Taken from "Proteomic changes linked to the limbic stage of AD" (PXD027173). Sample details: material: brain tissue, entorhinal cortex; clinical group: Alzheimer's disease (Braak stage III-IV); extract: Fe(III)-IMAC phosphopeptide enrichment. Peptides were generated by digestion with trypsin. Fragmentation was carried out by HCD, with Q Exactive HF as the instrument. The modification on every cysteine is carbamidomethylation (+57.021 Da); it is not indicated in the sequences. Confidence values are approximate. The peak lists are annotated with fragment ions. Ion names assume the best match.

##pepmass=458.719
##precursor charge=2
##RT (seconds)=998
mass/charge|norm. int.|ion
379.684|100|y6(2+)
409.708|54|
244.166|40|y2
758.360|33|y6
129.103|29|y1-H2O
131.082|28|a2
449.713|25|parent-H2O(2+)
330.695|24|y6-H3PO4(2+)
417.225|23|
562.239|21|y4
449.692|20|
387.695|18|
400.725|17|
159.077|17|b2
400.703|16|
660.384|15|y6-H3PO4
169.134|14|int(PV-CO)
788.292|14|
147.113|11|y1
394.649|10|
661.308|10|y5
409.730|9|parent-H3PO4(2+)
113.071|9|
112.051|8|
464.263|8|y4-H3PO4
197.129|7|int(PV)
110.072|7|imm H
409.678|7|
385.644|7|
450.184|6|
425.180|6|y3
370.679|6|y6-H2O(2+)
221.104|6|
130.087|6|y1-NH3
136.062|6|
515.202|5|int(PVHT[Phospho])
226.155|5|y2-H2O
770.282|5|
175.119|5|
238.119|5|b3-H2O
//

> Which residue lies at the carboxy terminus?
It is lysine (K).

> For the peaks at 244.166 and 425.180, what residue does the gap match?
A residue mass of 181.014, that of threonine (T) with phosphorylation, matches the observed gap of 181.014.

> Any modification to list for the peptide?
Yes. What should be reported: phosphorylation on T6.

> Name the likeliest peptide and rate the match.
GTPVHT[Phospho]PK
Assignment confidence: very strong
Not ruled out: none